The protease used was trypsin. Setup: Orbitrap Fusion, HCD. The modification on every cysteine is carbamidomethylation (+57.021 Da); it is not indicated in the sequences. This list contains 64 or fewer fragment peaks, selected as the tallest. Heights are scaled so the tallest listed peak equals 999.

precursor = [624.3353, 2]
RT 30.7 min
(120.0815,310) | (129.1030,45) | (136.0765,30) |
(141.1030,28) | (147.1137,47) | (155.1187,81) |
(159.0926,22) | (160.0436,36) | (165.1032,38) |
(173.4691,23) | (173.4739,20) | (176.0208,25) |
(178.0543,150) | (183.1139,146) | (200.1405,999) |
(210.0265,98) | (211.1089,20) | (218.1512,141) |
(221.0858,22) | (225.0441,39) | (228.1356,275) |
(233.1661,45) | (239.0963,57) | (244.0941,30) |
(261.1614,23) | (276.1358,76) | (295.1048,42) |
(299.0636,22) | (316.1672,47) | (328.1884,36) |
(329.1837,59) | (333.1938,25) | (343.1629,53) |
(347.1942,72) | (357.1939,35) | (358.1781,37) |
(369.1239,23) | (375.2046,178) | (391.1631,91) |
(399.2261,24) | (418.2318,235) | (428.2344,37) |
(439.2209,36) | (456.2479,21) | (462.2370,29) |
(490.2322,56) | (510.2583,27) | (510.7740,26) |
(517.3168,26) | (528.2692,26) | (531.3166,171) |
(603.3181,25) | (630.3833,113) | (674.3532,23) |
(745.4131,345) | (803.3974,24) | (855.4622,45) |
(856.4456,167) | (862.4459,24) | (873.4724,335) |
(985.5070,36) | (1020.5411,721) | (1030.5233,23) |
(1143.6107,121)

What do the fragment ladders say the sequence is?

Neutral mass 1246.656 Da (precursor m/z 624.3353, 2+).

The y series is read from the C-terminus and starts from water plus a proton (19.018):
y1 147.1137: +128.0959 = K
y2 218.1512: +71.0375 = A
y3 347.1942: +129.0430 = E
y4 418.2318: +71.0376 = A
y5 531.3166: +113.0848 = L/I
y6 630.3833: +99.0667 = V
y7 745.4131: +115.0298 = D
y8 873.4724: +128.0593 = Q
y9 1020.5411: +147.0687 = F
Subtracting the last y ion from MH+: 227.12 = maybe A + R, or L/I + N, or Q + V; order not shown

Take a proton (1.007) as the start and read the b series from the N-terminus:
b2 228.1356: +227.1283 = maybe A + R, or L/I + N, or Q + V; order not shown
b3 375.2046: +147.0690 = F
b(n) 1030.5233: +655.3187 = an open gap
From the final b ion to the whole peptide (MH+ minus water): 199.13 = maybe A + K; order not shown

These steps get as far as [227.1283 Da]FQDVLAEAK, leaving the gaps open. Read L as L or I.

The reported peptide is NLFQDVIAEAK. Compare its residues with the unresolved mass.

- NL: calculated 227.127, observed 227.1283
Calculated mass 1246.656 Da; observed 1246.656 Da.

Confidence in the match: secure, 99%
Matched peaks: {"F immonium": 120.0815, "y(1)-H2O": 129.1030, "y(1)": 147.1137, "a(2)": 200.1405, "b(2)-NH3": 211.1089, "y(2)": 218.1512, "b(2)": 228.1356, "int LF-CO": 233.1661, "int QD": 244.0941, "int LF": 261.1614, "int FQ": 276.1358, "int DVI": 328.1884, "y(3)-H2O": 329.1837, "int QDV": 343.1629, "y(3)": 347.1942, "b(3)-H2O": 357.1939, "b(3)-NH3": 358.1781, "b(3)": 375.2046, "int FQD": 391.1631, "int DVIA": 399.2261, "y(4)": 418.2318, "y(8)-H2O^2": 428.2344, "int QDVI": 456.2479, "int FQDV": 490.2322, "y(9)^2": 510.7740, "y(5)": 531.3166, "y(6)": 630.3833, "y(7)": 745.4131, "y(8)-H2O": 855.4622, "y(8)-NH3": 856.4456, "y(8)": 873.4724, "y(9)": 1020.5411, "b(9)": 1030.5233}